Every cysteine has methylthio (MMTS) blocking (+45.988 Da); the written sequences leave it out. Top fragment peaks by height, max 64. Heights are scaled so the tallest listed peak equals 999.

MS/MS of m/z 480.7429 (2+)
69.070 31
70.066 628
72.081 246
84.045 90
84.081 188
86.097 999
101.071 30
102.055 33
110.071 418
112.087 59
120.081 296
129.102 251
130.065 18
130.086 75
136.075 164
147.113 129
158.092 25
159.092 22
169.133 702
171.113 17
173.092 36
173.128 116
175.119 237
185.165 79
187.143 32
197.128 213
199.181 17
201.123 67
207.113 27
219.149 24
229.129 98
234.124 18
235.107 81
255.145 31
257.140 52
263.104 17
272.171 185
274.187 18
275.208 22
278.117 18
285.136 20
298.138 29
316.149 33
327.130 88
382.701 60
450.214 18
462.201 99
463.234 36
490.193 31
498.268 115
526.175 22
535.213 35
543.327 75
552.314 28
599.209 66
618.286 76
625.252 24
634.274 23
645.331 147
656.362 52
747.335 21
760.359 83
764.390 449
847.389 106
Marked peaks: 175.119: y1, 272.171: y2, 498.268: y4, 645.331: y5, 760.359: y6, 847.389: y7, 201.123: b2, 316.149: b3, 158.092: y1-NH3, 255.145: y2-NH3, 298.138: b3-H2O, 173.128: a2, 235.107: internal DF-CO, 263.104: internal DF, 70.066: immonium P, 84.045: immonium E-H2O, 86.097: immonium L/I, 102.055: immonium E, 112.087: immonium R-NH3, 120.081: immonium F
Ranked matches:
1. ISDFPEPR	99%
Mods: none; Chemical formula: C43H65N11O14; Matched intensity: 45%; Cleavages seen: 6 of 7; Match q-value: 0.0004; Residues the ladder does not order: P5-E6

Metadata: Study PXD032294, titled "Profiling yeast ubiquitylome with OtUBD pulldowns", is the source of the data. The material is from Saccharomyces cerevisiae. Experimental condition: material: whole cell lysate, affinity pulldown eluate; medium: YPD; time: mid-exponential phase. Proteolysis was carried out with trypsin. Spectra were acquired on Q Exactive.